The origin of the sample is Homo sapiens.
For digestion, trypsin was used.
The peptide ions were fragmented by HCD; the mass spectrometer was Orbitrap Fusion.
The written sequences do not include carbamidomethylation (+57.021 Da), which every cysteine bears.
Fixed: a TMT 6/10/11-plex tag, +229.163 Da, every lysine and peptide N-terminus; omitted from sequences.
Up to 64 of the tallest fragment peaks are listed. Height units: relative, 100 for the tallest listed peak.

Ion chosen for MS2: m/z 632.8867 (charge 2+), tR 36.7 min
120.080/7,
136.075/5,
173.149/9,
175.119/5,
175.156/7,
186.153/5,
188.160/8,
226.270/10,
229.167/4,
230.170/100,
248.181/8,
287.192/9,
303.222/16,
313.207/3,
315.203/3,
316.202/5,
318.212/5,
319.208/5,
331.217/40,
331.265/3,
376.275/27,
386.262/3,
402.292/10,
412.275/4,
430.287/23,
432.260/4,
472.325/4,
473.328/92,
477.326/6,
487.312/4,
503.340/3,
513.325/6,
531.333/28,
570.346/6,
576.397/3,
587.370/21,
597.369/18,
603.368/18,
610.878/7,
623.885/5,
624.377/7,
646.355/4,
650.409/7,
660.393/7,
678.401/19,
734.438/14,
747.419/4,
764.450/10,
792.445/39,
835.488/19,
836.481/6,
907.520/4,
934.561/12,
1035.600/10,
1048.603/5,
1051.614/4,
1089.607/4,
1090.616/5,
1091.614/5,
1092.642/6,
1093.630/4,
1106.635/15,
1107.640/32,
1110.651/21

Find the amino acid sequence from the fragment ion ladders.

The precursor ion (m/z 632.8867, charge 2+) has a neutral mass of 1263.759 Da.

From a start of water plus a proton (19.018), the y ions read from the C-terminal end:
y1 376.275: +357.257 = K(+229.16)
y2 473.328: +97.053 = P
y3 587.370: +114.042 = N
y4 734.438: +147.068 = F
y5 835.488: +101.050 = T
y6 934.561: +99.073 = V
Difference between MH+ and the last y ion: 330.21 = T with the terminal +229.16

In the b series, reading runs from the N-terminus and begins at a proton (1.007):
b1 331.217: +330.210 = T with the terminal +229.16
b2 430.287: +99.070 = V
b3 531.333: +101.046 = T
b4 678.401: +147.068 = F
b5 792.445: +114.044 = N
The gap from the last b ion to the whole peptide (MH+, less water) is 454.31, which corresponds to a gap that may be K(+229.16) + P (this step gives no order)

For the matched peptide, TVTFNPK, the calculated mass is 1263.759 Da.

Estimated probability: 99%
Matched peaks: F immonium at 120.08, cleaved tag at 230.17, a1 at 303.22, b1 at 331.22, y1 at 376.28, a2 at 402.29, b2-H2O at 412.28, b2 at 430.29, y2 at 473.33, a3 at 503.34, b3-H2O at 513.33, b3 at 531.33, y3-NH3 at 570.35, y3 at 587.37, prec-H2O 2+ at 623.89, prec-NH3 2+ at 624.38, a4 at 650.41, b4-H2O at 660.39, b4 at 678.40, y4 at 734.44, a5 at 764.45, b5 at 792.45, y5 at 835.49, y6 at 934.56